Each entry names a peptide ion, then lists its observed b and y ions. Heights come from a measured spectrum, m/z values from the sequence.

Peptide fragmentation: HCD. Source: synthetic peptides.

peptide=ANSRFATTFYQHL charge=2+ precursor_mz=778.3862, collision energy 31
```text
186.087 / 16 = b2
269.161 / 999 = y2
397.219 / 93 = y3
425.214 / 24 = b8(2+)
498.749 / 42 = b9(2+)
560.283 / 181 = y4
580.280 / 38 = b10(2+)
644.309 / 38 = b11(2+)
685.846 / 17 = y11(2+)
707.351 / 59 = y5
712.839 / 314 = b12(2+)
748.374 / 79 = b7
808.399 / 42 = y6
849.421 / 122 = b8
909.446 / 19 = y7
980.484 / 34 = y8
996.490 / 346 = b9
1127.552 / 17 = y9
1159.553 / 351 = b10
1287.612 / 983 = b11
```

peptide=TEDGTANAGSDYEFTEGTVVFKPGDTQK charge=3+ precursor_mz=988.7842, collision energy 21
```text
147.113 / 15 = y1
231.098 / 188 = b2
346.124 / 100 = b3
376.219 / 64 = y3
403.146 / 28 = b4
504.194 / 105 = b5
510.280 / 39 = y9(2+)
559.814 / 27 = y10(2+)
575.231 / 132 = b6
638.848 / 40 = y12(2+)
645.320 / 123 = y6
689.274 / 100 = b7
703.370 / 46 = y13(2+)
753.894 / 17 = y14(2+)
760.311 / 209 = b8
773.415 / 49 = y7
817.332 / 25 = b9
827.428 / 33 = y15(2+)
891.949 / 48 = y16(2+)
904.364 / 15 = b10
920.484 / 80 = y8
973.481 / 92 = y17(2+)
1019.552 / 81 = y9
1030.994 / 135 = y18(2+)
1074.510 / 192 = y19(2+)
1103.021 / 999 = y20(2+)
1118.620 / 19 = y10
1138.540 / 513 = y21(2+)
1182.455 / 13 = b12
1195.561 / 623 = y22(2+)
1231.079 / 374 = y23(2+)
1276.690 / 20 = y12
1281.603 / 74 = y24(2+)
1295.067 / 22 = b25(2+)
1310.114 / 132 = y25(2+)
1367.628 / 227 = y26(2+)
1405.732 / 17 = y13
```

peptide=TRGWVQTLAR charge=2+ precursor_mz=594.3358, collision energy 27
```text
175.119 / 857 = y1
246.156 / 90 = y2
258.156 / 390 = b2
415.219 / 154 = b7(2+)
460.288 / 113 = y4
471.761 / 273 = b8(2+)
507.280 / 124 = b9(2+)
588.346 / 267 = y5
687.415 / 279 = y6
728.384 / 167 = b6
829.432 / 212 = b7
873.494 / 104 = y7
930.516 / 999 = y8
942.516 / 319 = b8
1013.553 / 667 = b9
```

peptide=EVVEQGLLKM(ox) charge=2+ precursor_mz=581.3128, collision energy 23
```text
166.053 / 707 = y1
229.118 / 880 = b2
294.148 / 869 = y2
328.187 / 244 = b3
353.202 / 63 = y6(2+)
407.232 / 504 = y3
417.723 / 177 = y7(2+)
457.229 / 138 = b4
467.257 / 738 = y8(2+)
498.790 / 23 = b9(2+)
516.792 / 56 = y9(2+)
520.316 / 119 = y4
577.338 / 999 = y5
585.288 / 115 = b5
642.309 / 55 = b6
705.396 / 515 = y6
755.393 / 170 = b7
834.439 / 841 = y7
868.477 / 282 = b8
933.507 / 833 = y8
996.572 / 126 = b9
1032.576 / 10 = y9
```

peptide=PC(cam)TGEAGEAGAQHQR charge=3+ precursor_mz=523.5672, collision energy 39
```text
175.119 / 197 = y1
220.622 / 77 = y3(2+)
258.091 / 337 = b2
303.178 / 362 = y2
320.170 / 79 = y5(2+)
348.680 / 220 = y6(2+)
384.199 / 272 = y7(2+)
416.160 / 91 = b4
440.236 / 561 = y3
477.231 / 114 = y9(2+)
512.750 / 160 = y10(2+)
545.202 / 299 = b5
568.295 / 403 = y4
605.782 / 65 = y12(2+)
616.240 / 120 = b6
639.332 / 247 = y5
656.305 / 90 = y13(2+)
673.261 / 147 = b7
696.354 / 999 = y6
736.321 / 82 = y14(2+)
767.391 / 636 = y7
802.304 / 216 = b8
896.433 / 147 = y8
953.455 / 369 = y9
1024.492 / 199 = y10
```

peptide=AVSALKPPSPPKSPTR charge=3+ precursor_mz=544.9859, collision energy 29
```text
171.113 / 312 = b2
175.119 / 53 = y1
258.145 / 98 = b3
329.182 / 62 = b4
343.203 / 62 = y6(2+)
373.219 / 29 = y3
391.730 / 360 = y7(2+)
435.246 / 33 = y8(2+)
442.266 / 59 = b5
460.251 / 68 = y4
483.772 / 34 = y9(2+)
532.298 / 847 = y10(2+)
570.361 / 23 = b6
588.346 / 34 = y5
596.346 / 243 = y11(2+)
652.888 / 125 = y12(2+)
685.399 / 217 = y6
688.406 / 136 = y13(2+)
731.922 / 999 = y14(2+)
782.452 / 85 = y7
851.499 / 101 = b9
966.537 / 71 = y9
1063.589 / 352 = y10
```

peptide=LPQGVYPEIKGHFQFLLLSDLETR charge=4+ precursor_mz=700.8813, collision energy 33
```text
175.119 / 58 = y1
211.144 / 74 = b2
276.167 / 225 = y2
339.203 / 40 = b3
360.680 / 6 = y6(2+)
396.224 / 50 = b4
405.209 / 119 = y3
417.222 / 16 = y7(2+)
495.293 / 178 = b5
518.293 / 373 = y4
532.284 / 225 = b14(3+)
581.307 / 161 = b15(3+)
619.002 / 49 = b16(3+)
633.320 / 281 = y5
656.696 / 5 = b17(3+)
658.356 / 175 = b6
660.359 / 67 = b12(2+)
715.056 / 7 = y18(3+)
720.352 / 999 = y6
733.893 / 87 = b13(2+)
755.409 / 6 = b7
769.411 / 5 = y19(3+)
797.922 / 99 = b14(2+)
799.439 / 18 = b21(3+)
809.933 / 6 = y13(2+)
833.436 / 649 = y7
842.453 / 5 = b22(3+)
871.457 / 166 = b15(2+)
884.451 / 88 = b8
896.478 / 9 = y23(3+)
902.491 / 23 = y15(2+)
927.999 / 132 = b16(2+)
946.520 / 388 = y8
959.033 / 9 = y16(2+)
984.541 / 58 = b17(2+)
997.535 / 17 = b9
1059.604 / 72 = y9
1072.081 / 25 = y18(2+)
1153.613 / 12 = y19(2+)
1198.654 / 34 = b21(2+)
1206.673 / 42 = y10
1231.658 / 7 = y21(2+)
1334.731 / 7 = y11
1481.800 / 7 = y12
```

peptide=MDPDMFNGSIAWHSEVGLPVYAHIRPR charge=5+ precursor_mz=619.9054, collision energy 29
```text
175.119 / 78 = y1
247.075 / 280 = b2
272.172 / 65 = y2
344.127 / 91 = b3
370.217 / 484 = y9(3+)
375.230 / 27 = y6(2+)
456.762 / 174 = y7(2+)
459.154 / 100 = b4
506.296 / 108 = y8(2+)
554.822 / 999 = y9(2+)
577.653 / 182 = y15(3+)
590.195 / 281 = b5
639.680 / 163 = y16(3+)
639.875 / 180 = y11(2+)
663.359 / 484 = y17(3+)
689.409 / 55 = y12(2+)
701.053 / 370 = y18(3+)
730.064 / 119 = y19(3+)
749.071 / 414 = y20(3+)
753.931 / 97 = y13(2+)
787.085 / 194 = y21(3+)
797.447 / 229 = y14(2+)
865.976 / 158 = y15(2+)
959.016 / 73 = y16(2+)
```

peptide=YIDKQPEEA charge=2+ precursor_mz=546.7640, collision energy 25
```text
219.098 / 63 = y2
277.155 / 322 = b2
392.182 / 53 = b3
437.719 / 73 = b7(2+)
445.193 / 215 = y4
465.232 / 22 = y8(2+)
502.240 / 164 = b8(2+)
520.277 / 46 = b4
573.251 / 44 = y5
648.335 / 163 = b5
701.346 / 60 = y6
745.388 / 14 = b6
816.373 / 999 = y7
874.430 / 193 = b7
929.457 / 117 = y8
1003.473 / 38 = b8
```

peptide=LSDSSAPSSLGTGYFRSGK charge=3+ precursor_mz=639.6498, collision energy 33
```text
147.113 / 34 = y1
201.123 / 243 = b2
204.134 / 21 = y2
291.166 / 42 = y3
316.150 / 53 = b3
403.182 / 20 = b4
407.714 / 7 = y7(2+)
447.267 / 41 = y4
458.238 / 22 = y8(2+)
486.749 / 36 = y9(2+)
543.291 / 23 = y10(2+)
561.251 / 36 = b6
586.807 / 71 = y11(2+)
594.336 / 79 = y5
630.323 / 75 = y12(2+)
678.849 / 999 = y13(2+)
714.367 / 218 = y14(2+)
757.399 / 76 = y6
757.884 / 122 = y15(2+)
801.400 / 187 = y16(2+)
814.421 / 232 = y7
832.368 / 9 = b9
858.913 / 181 = y17(2+)
902.429 / 249 = y18(2+)
915.468 / 153 = y8
972.490 / 582 = y9
1085.574 / 145 = y10
1172.606 / 127 = y11
1259.638 / 103 = y12
1356.691 / 358 = y13
1427.728 / 22 = y14
```

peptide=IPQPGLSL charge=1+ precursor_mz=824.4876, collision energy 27
```text
211.144 / 33 = b2
219.134 / 14 = y2
332.218 / 12 = y3
339.203 / 122 = b3
389.239 / 7 = y4
436.255 / 16 = b4
486.292 / 999 = y5
493.277 / 89 = b5
606.361 / 139 = b6
614.351 / 71 = y6
693.393 / 78 = b7
711.404 / 222 = y7
```

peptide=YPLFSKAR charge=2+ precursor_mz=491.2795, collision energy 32
```text
175.119 / 57 = y1
246.156 / 25 = y2
261.123 / 162 = b2
304.679 / 49 = y5(2+)
361.221 / 108 = y6(2+)
374.207 / 42 = b3
374.251 / 33 = y3
409.748 / 999 = y7(2+)
461.283 / 280 = y4
521.276 / 17 = b4
608.352 / 737 = y5
721.436 / 596 = y6
736.403 / 3 = b6
807.440 / 3 = b7
818.488 / 210 = y7
```